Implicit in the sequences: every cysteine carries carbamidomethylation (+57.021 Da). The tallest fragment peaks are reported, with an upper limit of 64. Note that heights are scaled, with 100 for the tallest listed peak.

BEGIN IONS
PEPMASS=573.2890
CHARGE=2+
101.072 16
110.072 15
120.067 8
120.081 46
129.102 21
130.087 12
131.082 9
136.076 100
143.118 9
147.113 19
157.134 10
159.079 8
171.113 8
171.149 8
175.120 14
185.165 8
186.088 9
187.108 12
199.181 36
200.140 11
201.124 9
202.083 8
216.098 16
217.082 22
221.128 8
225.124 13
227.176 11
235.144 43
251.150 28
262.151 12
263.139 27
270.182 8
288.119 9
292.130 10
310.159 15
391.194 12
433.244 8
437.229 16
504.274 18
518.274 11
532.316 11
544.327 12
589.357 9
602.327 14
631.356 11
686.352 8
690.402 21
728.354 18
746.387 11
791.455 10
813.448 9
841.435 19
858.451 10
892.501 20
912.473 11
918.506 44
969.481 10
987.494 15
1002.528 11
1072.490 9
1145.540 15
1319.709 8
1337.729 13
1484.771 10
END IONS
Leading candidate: LHWFSGIANT
Estimated probability: 99%
Mods: none
Monoisotopic mass: 1144.5665 Da
Precursor mass error: -2.7 ppm
Share of listed intensity explained: 21%
Bonds covered: 6 of 9
Taxon: Trypanosoma brucei
Measured neutral mass: 1144.563 Da
Cleavage: one end was not made by the enzyme
Residues whose order the peaks leave open: L1-H2, F4-G6
Ions assigned: 120.081 = imm F, 251.150 = b2+, 217.082 = y2-NH3+, 841.435 = b7+, 728.354 = b6+, 216.098 = y2-H2O+, 437.229 = b3+, 110.072 = imm H, 912.473 = b8+, 292.130 = FSG internal, 288.119 = y3-NH3+, 120.067 = y1+

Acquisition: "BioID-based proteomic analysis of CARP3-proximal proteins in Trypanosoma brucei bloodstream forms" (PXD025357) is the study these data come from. Sampled organism(s): Trypanosoma brucei. Experimental condition: material: cells; time: bloodstream form. Protease used: trypsin. Data were collected on Q Exactive. Fragment m/z values are singly charged equivalents where a charge could be assigned, and as recorded otherwise.